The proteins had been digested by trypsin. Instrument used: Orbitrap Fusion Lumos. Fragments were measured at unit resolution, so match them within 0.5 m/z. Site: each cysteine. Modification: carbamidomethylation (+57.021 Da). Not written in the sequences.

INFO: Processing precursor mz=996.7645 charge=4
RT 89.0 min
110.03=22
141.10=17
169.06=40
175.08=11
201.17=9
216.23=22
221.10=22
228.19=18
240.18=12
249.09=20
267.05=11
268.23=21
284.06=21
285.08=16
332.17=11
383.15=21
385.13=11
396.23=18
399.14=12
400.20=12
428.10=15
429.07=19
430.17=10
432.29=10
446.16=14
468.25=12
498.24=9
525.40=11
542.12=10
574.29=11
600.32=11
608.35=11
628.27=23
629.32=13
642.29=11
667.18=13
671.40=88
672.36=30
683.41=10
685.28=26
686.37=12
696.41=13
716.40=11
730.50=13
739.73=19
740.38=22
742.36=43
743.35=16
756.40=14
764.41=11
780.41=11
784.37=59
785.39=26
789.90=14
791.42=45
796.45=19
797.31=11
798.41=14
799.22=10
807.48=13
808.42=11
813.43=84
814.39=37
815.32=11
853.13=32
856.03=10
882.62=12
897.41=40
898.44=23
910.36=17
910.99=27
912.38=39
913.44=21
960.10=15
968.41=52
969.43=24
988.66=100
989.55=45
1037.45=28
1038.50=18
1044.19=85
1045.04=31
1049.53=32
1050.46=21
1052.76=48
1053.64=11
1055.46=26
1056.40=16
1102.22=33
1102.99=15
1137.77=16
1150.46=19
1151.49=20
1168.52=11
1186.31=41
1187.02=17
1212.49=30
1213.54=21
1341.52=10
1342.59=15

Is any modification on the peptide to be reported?
No, nothing to report.

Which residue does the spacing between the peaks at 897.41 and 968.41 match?
It works out to 71.00, which fits alanine (A) (residue mass 71.04).

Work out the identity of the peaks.
y1 175.08
y4 432.29
y6 574.29
y7 671.40
y8 742.36
y9 813.43
y10 912.38
y11 1049.53
y11(2+) 525.40
y12 1212.49
y13 1341.52
y16(2+) 853.13
y18(2+) 960.10
y19(2+) 988.66
y20(2+) 1052.76
y21(2+) 1102.22
y23(2+) 1186.31
y23(3+) 791.42
b2 249.09
b5 628.27
b6 685.28
b7 784.37
b8 897.41
b9 968.41
b10 1055.46
b11 1168.52
b15(2+) 807.48
b16(2+) 856.03
b10-H2O 1037.45
a2 221.10
y15(2+) or y9-NH3 796.45
y22(2+) or b32(3+) 1137.77
immonium H 110.03
b5 isotope 629.32
y7 isotope 672.36
b6 isotope 686.37
y8 isotope 743.35
b7 isotope 785.39
y9 isotope 814.39
b8 isotope 898.44
y10 isotope 913.44
b9 isotope 969.43
b10-H2O isotope 1038.50
y11 isotope 1050.46
b10 isotope 1056.40
y12 isotope 1213.54

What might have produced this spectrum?
* TFLEHGVLASLNTDDPAVQGVDIIHEYHVAAPAAGLSR, probability 99%

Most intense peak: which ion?
m/z 988.66 is y19(2+): the last 19 residues (GVDIIHEYHVAAPAAGLSR), charge 2+.

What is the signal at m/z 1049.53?
For m/z 1049.53, the assignment is y11: the last 11 residues (HVAAPAAGLSR), charge 1+.